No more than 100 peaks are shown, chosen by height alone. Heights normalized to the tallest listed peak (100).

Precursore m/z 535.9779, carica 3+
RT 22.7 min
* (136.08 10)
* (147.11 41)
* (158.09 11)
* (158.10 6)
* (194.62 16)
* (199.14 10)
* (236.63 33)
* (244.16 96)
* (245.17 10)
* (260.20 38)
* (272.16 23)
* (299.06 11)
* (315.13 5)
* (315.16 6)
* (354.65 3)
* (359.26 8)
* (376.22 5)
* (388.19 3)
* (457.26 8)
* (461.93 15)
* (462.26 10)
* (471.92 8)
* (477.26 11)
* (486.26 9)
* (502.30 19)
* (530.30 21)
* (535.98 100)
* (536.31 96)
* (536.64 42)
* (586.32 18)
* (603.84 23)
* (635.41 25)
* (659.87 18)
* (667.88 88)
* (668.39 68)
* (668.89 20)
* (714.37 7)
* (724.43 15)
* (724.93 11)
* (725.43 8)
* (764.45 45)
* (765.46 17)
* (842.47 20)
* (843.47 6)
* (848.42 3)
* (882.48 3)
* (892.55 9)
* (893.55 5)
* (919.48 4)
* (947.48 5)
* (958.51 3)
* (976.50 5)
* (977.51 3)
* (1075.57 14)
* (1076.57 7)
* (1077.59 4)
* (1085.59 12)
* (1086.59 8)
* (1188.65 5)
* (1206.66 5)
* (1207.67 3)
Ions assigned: 147.11 = y1; 260.20 = y2; 359.26 = y3; 635.41 = y5; 764.45 = y6; 892.55 = y7; 1206.66 = y10; 603.84 = y10(2+); 667.88 = y11(2+); 724.43 = y12(2+); 272.16 = b2; 586.32 = b5; 714.37 = b6; 842.47 = b7; 486.26 = b8(2+); 502.30 = y8-NH3(2+); 1188.65 = y10-H2O; 477.26 = b8-H2O(2+); 244.16 = a2; 530.30 = p-NH3(3+); 535.98 = p(3+); 315.13 = internal GEQ; 315.16 = internal KGE; 376.22 = internal YLV; 136.08 = imm(Y); 245.17 = a2 iso1; 536.31 = p(3+) iso1; 536.64 = p(3+) iso2; 668.39 = y11(2+) iso1; 668.89 = y11(2+) iso2; 724.93 = y12(2+) iso1; 725.43 = y12(2+) iso2; 765.46 = y6 iso1; 843.47 = b7 iso1; 893.55 = y7 iso1; 1207.67 = y10 iso1
Peptide candidates:
1. (+57.02)-TIKGEQKEYLVLK 0.85
Mods: carbamidomethylation on the N-terminus | Molecular formula: C73H124N18O22 | Mass error: -1.2 ppm | Intensity explained: 81% | Source protein: RNA polymerase-binding transcription factor CarD (carD, A0R561) | Taxon: Mycolicibacterium smegmatis | Precursor neutral mass: 1604.912 Da

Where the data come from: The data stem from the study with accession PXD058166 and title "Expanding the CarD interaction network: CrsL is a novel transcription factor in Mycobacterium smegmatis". Origin (species): Mycolicibacterium smegmatis. Sample conditions: material: cells; genotype: CarD-FLAG; treatment: anhydrotetracycline induction; dose: 1 ng/mL anhydrotetracycline; time: exponential phase (6 h); medium: Middlebrook 7H9 with 0.2% glycerol and 0.05% Tween 80; extract: anti-FLAG immunoprecipitation eluate. Peptides were generated by digestion with trypsin. Instrument: Orbitrap Fusion Lumos (fragmentation by HCD).